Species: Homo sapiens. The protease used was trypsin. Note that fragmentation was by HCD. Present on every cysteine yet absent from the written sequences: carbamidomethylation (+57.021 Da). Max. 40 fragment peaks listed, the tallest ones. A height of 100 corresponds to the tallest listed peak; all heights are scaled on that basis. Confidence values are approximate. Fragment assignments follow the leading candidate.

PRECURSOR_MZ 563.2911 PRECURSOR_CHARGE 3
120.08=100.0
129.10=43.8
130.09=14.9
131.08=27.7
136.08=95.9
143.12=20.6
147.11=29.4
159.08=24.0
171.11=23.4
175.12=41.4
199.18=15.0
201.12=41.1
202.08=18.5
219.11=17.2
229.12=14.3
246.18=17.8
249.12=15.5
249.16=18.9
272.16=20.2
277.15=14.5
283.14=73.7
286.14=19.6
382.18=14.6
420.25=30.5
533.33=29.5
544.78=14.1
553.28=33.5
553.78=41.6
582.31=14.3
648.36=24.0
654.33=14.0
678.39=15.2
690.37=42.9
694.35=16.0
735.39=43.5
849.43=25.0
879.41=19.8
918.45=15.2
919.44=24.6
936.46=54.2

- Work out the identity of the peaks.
  147.11 y1; 246.18 y2; 420.25 y4; 533.33 y5; 648.36 y6; 735.39 y7; 849.43 y8; 936.46 y9; 159.08 b2; 272.16 b3; 129.10 y1-18; 130.09 y1-17; 918.45 y9-18; 919.44 y9-17; 544.78 y11-18^2; 131.08 a2; 143.12 internal AV-28; 171.11 internal AV; 201.12 internal LS; 202.08 internal SN; 219.11 internal FA; 229.12 internal DL; 249.16 internal LY-28; 277.15 internal LY; 382.18 internal YFA; 120.08 F immonium; 136.08 Y immonium

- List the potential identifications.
  SALYFAVSNSDLSSVK
Posterior probability: 0.99
Alternative assignments: none

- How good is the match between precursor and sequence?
  Theoretical m/z 563.2894; mass error +3.0 ppm.

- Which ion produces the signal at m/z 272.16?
  m/z 272.16 is due to b3, that is, the first 3 residues (SAL), charge 1+.

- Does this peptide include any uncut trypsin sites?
  Count: 0.

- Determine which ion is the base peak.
  You are looking at F immonium at m/z 120.08, which corresponds to the immonium ion of phenylalanine.